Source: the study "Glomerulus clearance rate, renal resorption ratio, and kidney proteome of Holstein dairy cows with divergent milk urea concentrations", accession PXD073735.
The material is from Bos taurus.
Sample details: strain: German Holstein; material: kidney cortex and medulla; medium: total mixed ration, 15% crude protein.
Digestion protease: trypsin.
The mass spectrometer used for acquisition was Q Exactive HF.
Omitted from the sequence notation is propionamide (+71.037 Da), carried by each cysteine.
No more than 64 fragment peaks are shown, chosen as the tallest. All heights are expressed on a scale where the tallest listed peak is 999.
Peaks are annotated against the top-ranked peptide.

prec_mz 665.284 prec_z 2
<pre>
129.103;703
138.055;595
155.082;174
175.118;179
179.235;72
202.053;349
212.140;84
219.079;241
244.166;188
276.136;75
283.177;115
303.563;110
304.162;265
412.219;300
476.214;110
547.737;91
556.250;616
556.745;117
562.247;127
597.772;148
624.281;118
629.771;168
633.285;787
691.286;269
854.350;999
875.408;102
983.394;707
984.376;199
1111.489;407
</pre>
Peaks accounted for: b2-64 at 155.082 | y1 at 175.118 | b2 at 219.079 | internal M[Oxidation]K at 276.136 | b3-64 at 283.177 | y2 at 304.162 | b4-64 at 412.219 | b4 at 476.214 | y8-17(2+) at 547.737 | y8(2+) at 556.250 | y4 at 562.247 | y9(2+) at 629.771 | parent-64(2+) at 633.285 | y5 at 691.286 | y6 at 854.350 | y7 at 983.394 | y8 at 1111.489
Possible identities:
  AM[Oxidation]KEYEEEER	99%
Monoisotopic mass: 1328.5554 Da
Bond coverage: 8 of 9
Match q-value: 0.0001
Protein: Hsp90 co-chaperone Cdc37 (CDC37, Q5EAC6)
Location: 276-285
Organism: Bos taurus
Observed mass: 1328.553 Da
Order not shown by the fragments: none